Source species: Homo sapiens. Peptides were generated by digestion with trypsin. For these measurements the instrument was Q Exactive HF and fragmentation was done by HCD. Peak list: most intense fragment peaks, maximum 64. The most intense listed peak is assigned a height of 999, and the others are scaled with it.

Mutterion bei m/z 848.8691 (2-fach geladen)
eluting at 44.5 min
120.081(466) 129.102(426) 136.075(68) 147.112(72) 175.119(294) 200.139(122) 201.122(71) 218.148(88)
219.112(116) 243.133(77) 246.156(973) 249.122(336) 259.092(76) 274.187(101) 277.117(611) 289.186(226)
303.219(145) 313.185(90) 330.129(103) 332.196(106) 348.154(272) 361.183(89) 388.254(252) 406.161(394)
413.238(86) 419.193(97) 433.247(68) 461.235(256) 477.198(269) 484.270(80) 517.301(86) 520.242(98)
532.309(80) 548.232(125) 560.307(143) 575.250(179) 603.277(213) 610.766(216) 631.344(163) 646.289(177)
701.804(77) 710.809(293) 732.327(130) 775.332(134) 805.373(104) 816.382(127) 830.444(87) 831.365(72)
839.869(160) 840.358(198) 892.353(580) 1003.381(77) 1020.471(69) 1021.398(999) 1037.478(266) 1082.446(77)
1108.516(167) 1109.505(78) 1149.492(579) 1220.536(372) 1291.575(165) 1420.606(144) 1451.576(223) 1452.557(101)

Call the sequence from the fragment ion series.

Precursor: m/z 848.8691; charge: 2+; neutral mass: 1695.724 Da.

y ladder from the C-terminus, baseline water + proton = 19.018:
y1 175.119: +156.101 = R
y2 246.156: +71.037 = A
y3 361.183: +115.027 = D
y5 603.277: +242.094 = a gap that could be N + Q
y6 732.327: +129.050 = E
y7 892.353: +160.026 = C(+57.02)
y8 1021.398: +129.045 = E
y9 1149.492: +128.094 = K
y10 1220.536: +71.044 = A
y11 1291.575: +71.039 = A
y12 1420.606: +129.031 = E
MH+ minus the last y ion: 276.12 = a gap that could be E + F

b fragments, read from the N-terminus, starting with one proton (1.007):
b2 277.117: +276.110 = a gap that could be E + F
b3 406.161: +129.044 = E
b4 477.198: +71.037 = A
b5 548.232: +71.034 = A
b7 805.373: +257.141 = a gap that could be E + K, or R + T
b? 1451.576: +646.203 = a gap of unknown composition
From: last b ion; to: whole peptide (MH+ - H2O); difference: 227.14 = a gap that could be A + R, or K + V, or L/I + N, or Q + V

Together the steps give [276.110 Da]EAAKEC[+57.0215]E[242.094 Da]DAR, with each open stretch written as its mass.

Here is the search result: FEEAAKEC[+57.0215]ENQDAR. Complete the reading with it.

FE accounts for the 276.110 gap (calc. 276.111).
NQ accounts for the 242.094 gap (calc. 242.102).
Its calculated mass is 1695.716 Da, and the precursor gives 1695.724.

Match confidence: secure, 99%
Assignments: [(1021.398, "y8"), (246.156, "y2"), (277.117, "b2"), (892.353, "y7"), (1149.492, "y9"), (120.081, "Imm-F"), (406.161, "b3"), (1220.536, "y10"), (249.122, "a2"), (175.119, "y1"), (710.809, "y12²⁺"), (477.198, "b4"), (1451.576, "b12"), (610.766, "y10²⁺"), (603.277, "y5"), (840.358, "precursor-NH3²⁺"), (575.250, "y9²⁺"), (646.289, "y11²⁺"), (1291.575, "y11"), (839.869, "precursor-H2O²⁺"), (1420.606, "y12"), (775.332, "y13²⁺"), (732.327, "y6"), (548.232, "b5"), (200.139, "int. AK"), (805.373, "b7"), (330.129, "int. EEA"), (520.242, "a5"), (361.183, "y3"), (1003.381, "y8-H2O"), (701.804, "y12-H2O²⁺"), (259.092, "int. EE")]